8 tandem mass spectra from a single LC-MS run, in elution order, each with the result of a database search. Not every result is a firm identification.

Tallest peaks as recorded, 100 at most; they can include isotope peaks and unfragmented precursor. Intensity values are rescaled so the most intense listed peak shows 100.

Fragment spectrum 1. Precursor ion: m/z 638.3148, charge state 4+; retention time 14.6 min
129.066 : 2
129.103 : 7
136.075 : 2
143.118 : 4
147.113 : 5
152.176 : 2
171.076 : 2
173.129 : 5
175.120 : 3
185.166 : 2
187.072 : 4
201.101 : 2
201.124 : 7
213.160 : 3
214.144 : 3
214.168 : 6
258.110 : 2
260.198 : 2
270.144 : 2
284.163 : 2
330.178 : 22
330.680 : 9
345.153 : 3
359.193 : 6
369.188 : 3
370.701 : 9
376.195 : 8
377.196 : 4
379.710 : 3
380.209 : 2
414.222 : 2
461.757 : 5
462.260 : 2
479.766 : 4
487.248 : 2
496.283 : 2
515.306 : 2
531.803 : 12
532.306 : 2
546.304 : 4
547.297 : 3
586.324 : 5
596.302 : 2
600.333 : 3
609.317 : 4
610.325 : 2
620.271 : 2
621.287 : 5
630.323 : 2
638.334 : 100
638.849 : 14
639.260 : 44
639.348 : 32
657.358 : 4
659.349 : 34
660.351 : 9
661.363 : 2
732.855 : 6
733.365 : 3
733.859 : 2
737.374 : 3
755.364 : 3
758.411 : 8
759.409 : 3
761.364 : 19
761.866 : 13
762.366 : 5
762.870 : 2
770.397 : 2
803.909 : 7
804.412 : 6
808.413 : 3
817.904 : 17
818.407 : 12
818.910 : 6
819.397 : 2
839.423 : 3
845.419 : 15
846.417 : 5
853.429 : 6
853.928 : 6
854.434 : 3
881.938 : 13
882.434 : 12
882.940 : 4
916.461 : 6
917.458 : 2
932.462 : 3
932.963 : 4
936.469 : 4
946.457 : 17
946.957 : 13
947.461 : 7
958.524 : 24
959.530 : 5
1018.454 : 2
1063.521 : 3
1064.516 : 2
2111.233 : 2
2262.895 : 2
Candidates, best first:
- RGPP[Oxidation]GQAGAAGRP[Oxidation]GSDGLAGEP[Oxidation]GIGGSR (very low)
Precursor neutral mass: 2549.230 Da
Marked peaks:
659.349,y7
330.178,y7(2+)
761.364,b17(2+)
817.904,b18(2+)
946.457,b21(2+)
845.419,y9
946.957,b21(2+) isotope
761.866,b17(2+) isotope
881.938,b20(2+)
882.434,b20(2+) isotope
818.407,b18(2+) isotope
330.680,y7(2+) isotope
660.351,y7 isotope
376.195,y4
947.461,b21(2+) 2nd isotope
818.910,b18(2+) 2nd isotope
853.429,b19(2+)
916.461,y10
732.855,b16(2+)
853.928,b19(2+) isotope
846.417,y9 isotope
762.366,b17(2+) 2nd isotope
882.940,b20(2+) 2nd isotope
609.317,b6
546.304,y6
936.469,b11
187.072,int(GE)
377.196,y4 isotope
737.374,b8
854.434,b19(2+) 2nd isotope
369.188,b8(2+)
175.120,y1
808.413,b9
284.163,int(P[Oxidation]GI)
171.076,int(P[Oxidation]G)
610.325,b6 isotope
762.870,b17(2+) 3rd isotope
258.110,int(P[Oxidation]GS)
917.458,y10 isotope
129.066,int(AG)

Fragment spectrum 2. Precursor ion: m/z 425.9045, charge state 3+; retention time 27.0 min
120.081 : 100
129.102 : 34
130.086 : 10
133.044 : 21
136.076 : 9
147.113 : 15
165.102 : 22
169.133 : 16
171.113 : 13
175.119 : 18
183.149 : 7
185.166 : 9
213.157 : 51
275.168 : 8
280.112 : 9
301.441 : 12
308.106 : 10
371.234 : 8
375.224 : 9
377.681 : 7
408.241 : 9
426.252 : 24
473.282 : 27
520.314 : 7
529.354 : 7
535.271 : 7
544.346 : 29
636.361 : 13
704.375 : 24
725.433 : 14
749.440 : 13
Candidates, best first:
- LGC[Carbamidomethyl]PVIIH[Carbamidomethyl]PGR (medium)
Precursor neutral mass: 1274.692 Da
Marked peaks:
473.282,y8(2+)
165.102,y3(2+)
133.044,imm C(cam)
175.119,y1
749.440,y6
636.361,y5
171.113,b2
375.224,y6(2+)

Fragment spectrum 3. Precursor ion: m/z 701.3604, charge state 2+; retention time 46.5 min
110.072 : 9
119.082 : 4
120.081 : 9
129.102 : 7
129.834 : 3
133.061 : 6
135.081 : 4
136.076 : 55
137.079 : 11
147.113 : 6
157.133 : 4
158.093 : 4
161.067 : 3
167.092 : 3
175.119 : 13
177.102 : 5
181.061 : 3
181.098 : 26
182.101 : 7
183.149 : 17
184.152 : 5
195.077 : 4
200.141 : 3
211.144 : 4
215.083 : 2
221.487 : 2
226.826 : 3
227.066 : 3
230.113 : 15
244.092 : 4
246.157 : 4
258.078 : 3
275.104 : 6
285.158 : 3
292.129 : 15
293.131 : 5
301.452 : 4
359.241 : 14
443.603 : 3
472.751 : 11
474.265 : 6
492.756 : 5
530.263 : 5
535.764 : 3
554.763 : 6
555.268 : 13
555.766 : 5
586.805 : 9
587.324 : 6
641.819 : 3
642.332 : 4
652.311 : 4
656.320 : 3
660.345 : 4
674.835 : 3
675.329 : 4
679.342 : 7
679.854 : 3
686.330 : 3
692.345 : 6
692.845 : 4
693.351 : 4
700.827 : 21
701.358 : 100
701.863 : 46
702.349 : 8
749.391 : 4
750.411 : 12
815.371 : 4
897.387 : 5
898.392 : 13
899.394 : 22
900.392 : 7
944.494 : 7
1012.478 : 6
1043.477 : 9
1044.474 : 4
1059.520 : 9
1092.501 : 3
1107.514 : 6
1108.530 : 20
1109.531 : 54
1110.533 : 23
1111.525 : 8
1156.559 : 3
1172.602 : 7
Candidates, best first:
- TQIDH[Carbamidomethyl]YIDIAR (medium)
Precursor neutral mass: 1400.706 Da
Marked peaks:
701.358,precursor(2+)
136.076,imm Y
701.863,precursor(2+) isotope
230.113,b2
359.241,y3
175.119,y1
750.411,y6
137.079,imm Y isotope
472.751,y7(2+)
586.805,y9(2+)
1043.477,b8
1059.520,y8
110.072,imm H
1172.602,y9
944.494,y7
692.345,precursor-18(2+)
474.265,y4
530.263,y8(2+)
692.845,precursor-18(2+) isotope
158.093,y1-17
815.371,b6
246.157,y2
693.351,precursor-18(2+) 2nd isotope
652.311,b5
1044.474,b8 isotope
1156.559,b9

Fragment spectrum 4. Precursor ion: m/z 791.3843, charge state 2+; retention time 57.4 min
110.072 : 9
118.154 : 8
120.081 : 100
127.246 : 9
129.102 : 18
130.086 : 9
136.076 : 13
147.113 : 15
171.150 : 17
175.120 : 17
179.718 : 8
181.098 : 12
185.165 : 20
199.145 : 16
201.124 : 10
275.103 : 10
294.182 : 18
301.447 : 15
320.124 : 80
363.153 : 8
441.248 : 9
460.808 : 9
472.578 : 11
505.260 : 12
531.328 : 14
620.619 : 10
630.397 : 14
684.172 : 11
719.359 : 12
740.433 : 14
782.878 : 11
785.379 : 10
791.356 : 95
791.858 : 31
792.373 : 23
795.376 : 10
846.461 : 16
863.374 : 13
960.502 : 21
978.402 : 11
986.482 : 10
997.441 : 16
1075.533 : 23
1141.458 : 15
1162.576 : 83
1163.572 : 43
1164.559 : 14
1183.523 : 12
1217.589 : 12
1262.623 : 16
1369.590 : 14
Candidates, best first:
- DGFVSDNTDVSGLVR picked at isotope +1 (high)
Mods: none | Theoretical neutral mass: 1579.7478 Da | Bonds covered: 8 of 14 | Precursor neutral mass: 1580.754 Da (M+1 peak) | Stretches of unproven order: D1-F3, T8-D9, S11-V14
Marked peaks:
120.081,imm F
1162.576,y11
320.124,b3
1163.572,y11 isotope
1075.533,y10
960.502,y9
175.120,y1
846.461,y8
630.397,y6
531.328,y5

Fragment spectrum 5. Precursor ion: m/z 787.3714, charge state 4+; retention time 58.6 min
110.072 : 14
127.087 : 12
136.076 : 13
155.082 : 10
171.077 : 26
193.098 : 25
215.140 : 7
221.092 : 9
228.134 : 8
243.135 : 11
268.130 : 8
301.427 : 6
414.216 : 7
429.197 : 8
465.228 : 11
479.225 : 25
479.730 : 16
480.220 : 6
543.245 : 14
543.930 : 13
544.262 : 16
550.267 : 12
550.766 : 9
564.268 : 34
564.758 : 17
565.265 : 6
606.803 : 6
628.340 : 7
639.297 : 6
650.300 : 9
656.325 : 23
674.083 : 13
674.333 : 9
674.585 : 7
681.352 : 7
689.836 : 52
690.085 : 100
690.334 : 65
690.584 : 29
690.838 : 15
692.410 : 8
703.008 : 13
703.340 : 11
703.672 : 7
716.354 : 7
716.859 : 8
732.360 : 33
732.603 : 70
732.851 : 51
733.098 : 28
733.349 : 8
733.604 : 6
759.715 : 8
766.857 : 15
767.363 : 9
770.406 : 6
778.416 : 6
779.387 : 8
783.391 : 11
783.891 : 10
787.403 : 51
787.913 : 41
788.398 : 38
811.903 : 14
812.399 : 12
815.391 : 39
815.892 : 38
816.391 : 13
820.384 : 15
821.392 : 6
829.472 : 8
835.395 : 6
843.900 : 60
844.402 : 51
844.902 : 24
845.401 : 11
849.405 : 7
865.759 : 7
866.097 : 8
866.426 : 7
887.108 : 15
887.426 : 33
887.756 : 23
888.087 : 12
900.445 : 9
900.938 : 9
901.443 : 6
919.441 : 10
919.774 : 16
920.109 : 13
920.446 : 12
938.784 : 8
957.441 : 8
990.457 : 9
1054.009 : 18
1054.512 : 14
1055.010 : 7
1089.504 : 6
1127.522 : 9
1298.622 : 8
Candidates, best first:
- GYP[Oxidation]GPP[Oxidation]GPDGIP[Oxidation]GHIGPP[Oxidation]GPSSM[Oxidation]DHGFLVTR (low)
- GYP[Oxidation]GPP[Oxidation]GPDGIP[Oxidation]GHIGPPGP[Oxidation]SSM[Oxidation]DHGFLVTR (very low)
Positional isomers that this scan does not fully resolve.
Precursor neutral mass: 3145.456 Da
Marked peaks for the first candidate:
843.900,y16(2+)
844.402,y16(2+) isotope
815.391,y15(2+)
815.892,y15(2+) isotope
193.098,a2
844.902,y16(2+) 2nd isotope
1054.009,y20(2+)
544.262,y15(3+) isotope
919.774,y27(3+) isotope
887.108,y26(3+)
766.857,y14(2+)
110.072,imm H
1054.512,y20(2+) isotope
811.903,y16-64(2+)
703.008,y20(3+)
816.391,y15(2+) 2nd isotope
136.076,imm Y
920.109,y27(3+) 2nd isotope
543.930,y15(3+)
812.399,y16-64(2+) isotope
920.446,y27(3+) 3rd isotope
845.401,y16(2+) 3rd isotope
783.391,y15-64(2+)
703.340,y20(3+) isotope
783.891,y15-64(2+) isotope
919.441,y27(3+)
221.092,b2
767.363,y14(2+) isotope
900.445,y17(2+)
829.472,y7
692.410,y6
268.130,int(P[Oxidation]GP)
759.715,y22(3+)
849.405,y25(3+)
703.672,y20(3+) 2nd isotope
1055.010,y20(2+) 2nd isotope
835.395,y16-17(2+)

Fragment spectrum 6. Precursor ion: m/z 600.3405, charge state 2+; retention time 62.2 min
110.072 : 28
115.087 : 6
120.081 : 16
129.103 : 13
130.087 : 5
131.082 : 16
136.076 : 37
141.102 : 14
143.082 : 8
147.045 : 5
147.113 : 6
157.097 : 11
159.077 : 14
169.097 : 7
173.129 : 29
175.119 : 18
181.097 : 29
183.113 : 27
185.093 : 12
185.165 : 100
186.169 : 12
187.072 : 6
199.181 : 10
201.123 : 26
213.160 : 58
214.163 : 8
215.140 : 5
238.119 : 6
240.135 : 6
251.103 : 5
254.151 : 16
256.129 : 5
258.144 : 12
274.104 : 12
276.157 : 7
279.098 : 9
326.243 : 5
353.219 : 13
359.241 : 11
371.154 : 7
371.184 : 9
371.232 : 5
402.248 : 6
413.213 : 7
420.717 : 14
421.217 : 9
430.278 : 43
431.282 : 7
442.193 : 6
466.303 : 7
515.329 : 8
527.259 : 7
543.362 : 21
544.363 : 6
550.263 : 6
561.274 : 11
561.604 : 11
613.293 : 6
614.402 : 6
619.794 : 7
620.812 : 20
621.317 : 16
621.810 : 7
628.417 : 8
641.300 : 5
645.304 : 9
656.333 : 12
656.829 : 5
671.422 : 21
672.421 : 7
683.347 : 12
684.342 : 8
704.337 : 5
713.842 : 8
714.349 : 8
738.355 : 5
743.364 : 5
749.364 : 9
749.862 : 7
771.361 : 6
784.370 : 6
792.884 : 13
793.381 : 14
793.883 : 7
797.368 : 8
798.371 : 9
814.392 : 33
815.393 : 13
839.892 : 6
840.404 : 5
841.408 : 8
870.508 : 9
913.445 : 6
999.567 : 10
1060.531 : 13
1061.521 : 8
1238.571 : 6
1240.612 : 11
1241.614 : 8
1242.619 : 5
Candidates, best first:
- SLENQLLAGVR (fairly high)
Mods: none | Theoretical neutral mass: 1198.6670 Da | Bonds covered: 6 of 10 | Precursor neutral mass: 1198.666 Da | Stretches of unproven order: S1-L2, N4-Q5, A8-V10
Marked peaks:
173.129,a2
183.113,b2-18
201.123,b2
175.119,y1
999.567,y9
870.508,y8
628.417,y6
515.329,y5
402.248,y4

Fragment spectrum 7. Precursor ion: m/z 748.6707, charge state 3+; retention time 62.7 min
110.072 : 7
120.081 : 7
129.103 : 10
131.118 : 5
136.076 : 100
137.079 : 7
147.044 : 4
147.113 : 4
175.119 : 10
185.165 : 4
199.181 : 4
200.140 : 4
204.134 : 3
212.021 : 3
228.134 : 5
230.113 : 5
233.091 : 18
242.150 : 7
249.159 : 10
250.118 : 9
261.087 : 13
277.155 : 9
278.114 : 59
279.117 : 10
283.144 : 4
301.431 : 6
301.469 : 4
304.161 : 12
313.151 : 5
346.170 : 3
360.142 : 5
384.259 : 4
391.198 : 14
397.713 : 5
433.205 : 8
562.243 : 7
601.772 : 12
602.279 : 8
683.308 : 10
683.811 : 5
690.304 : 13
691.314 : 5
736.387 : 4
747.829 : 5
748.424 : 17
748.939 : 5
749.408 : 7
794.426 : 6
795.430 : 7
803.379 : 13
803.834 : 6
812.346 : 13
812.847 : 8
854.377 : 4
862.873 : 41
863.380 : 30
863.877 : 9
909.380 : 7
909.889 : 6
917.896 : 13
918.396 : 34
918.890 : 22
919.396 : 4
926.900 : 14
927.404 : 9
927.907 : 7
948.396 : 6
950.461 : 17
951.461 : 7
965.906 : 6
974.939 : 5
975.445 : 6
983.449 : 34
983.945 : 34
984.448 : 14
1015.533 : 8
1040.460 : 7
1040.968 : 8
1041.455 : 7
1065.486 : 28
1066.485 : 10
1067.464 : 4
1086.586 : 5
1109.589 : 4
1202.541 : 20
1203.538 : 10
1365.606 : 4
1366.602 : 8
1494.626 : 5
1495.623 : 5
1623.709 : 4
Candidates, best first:
- YNLQTEEYHDFLQEEER picked at isotope +1 (high)
Mods: none | Theoretical neutral mass: 2241.9815 Da | Bonds covered: 16 of 16 | Precursor neutral mass: 2242.990 Da (M+1 peak) | Stretches of unproven order: none
Marked peaks:
136.076,imm Y
278.114,b2
862.873,y13(2+)
983.945,y15(2+) isotope
983.449,y15(2+)
918.396,y14-17(2+)
863.380,y13(2+) isotope
1065.486,y8
918.890,y14-17(2+) isotope
1202.541,y9
950.461,y7
391.198,b3
926.900,y14(2+)
984.448,y15(2+) 2nd isotope
690.304,y5
812.346,y12(2+)
261.087,b2-17
803.379,y6
917.896,y14-18(2+)
304.161,y2
601.772,y9(2+)
683.308,y10(2+)
1203.538,y9 isotope
1066.485,y8 isotope
279.117,b2 isotope
175.119,y1
863.877,y13(2+) 2nd isotope
250.118,a2
927.404,y14(2+) isotope
1040.968,y16(2+) isotope
1366.602,y10 isotope
433.205,y3
602.279,y9(2+) isotope
812.847,y12(2+) isotope
562.243,y4
137.079,imm Y isotope
951.461,y7 isotope
110.072,imm H
242.150,int(LQ)
120.081,imm F
1041.455,b8
1040.460,y16(2+)
927.907,y14(2+) 2nd isotope
803.834,y12-17(2+)
975.445,y15-17(2+) isotope
974.939,y15-17(2+)
228.134,int(NL)
683.811,y10(2+) isotope
230.113,int(QT)
691.314,y5 isotope
1494.626,y11
360.142,int(TEE)
1495.623,y11 isotope
200.140,int(NL-28)
919.396,y14-17(2+) 2nd isotope
1365.606,y10
1623.709,y12

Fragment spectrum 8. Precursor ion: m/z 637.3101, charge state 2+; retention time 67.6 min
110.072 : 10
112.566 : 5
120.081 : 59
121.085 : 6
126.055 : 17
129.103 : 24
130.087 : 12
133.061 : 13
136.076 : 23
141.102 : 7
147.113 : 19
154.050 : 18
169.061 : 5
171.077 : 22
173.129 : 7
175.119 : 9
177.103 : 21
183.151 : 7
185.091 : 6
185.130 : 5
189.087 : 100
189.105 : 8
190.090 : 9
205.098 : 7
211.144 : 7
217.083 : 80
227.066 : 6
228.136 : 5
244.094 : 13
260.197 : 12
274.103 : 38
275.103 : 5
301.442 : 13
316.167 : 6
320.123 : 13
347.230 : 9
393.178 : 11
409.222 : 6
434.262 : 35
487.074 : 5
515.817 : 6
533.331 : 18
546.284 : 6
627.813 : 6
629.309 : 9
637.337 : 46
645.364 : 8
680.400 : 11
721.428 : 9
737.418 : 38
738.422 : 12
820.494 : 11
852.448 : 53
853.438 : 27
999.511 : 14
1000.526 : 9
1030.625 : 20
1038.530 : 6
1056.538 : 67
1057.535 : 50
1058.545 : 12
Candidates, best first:
- SEGFDGFVSSLK picked at isotope +1 (high)
Mods: none | Theoretical neutral mass: 1271.6034 Da | Bonds covered: 10 of 11 | Precursor neutral mass: 1272.606 Da (M+1 peak) | Stretches of unproven order: S1-E2
Marked peaks:
189.087,a2
217.083,b2
1056.538,y10
120.081,imm F
852.448,y8
1057.535,y10 isotope
274.103,b3
737.418,y7
434.262,y4
129.103,y1-18
177.103,int(GF-28)
147.113,y1
533.331,y5
999.511,y9
320.123,int(GFD)
130.087,y1-17
1058.545,y10 2nd isotope
260.197,y2
738.422,y7 isotope
680.400,y6
190.090,a2 isotope
347.230,y3
205.098,int(GF)
1038.530,y10-18
121.085,imm F isotope

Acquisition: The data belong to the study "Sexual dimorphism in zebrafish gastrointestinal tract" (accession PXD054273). Sample source (organism): Danio rerio. Sample conditions: material: gastrointestinal tract. The enzyme used for digestion was trypsin. MS2 spectra: HCD, acquired on Q Exactive HF.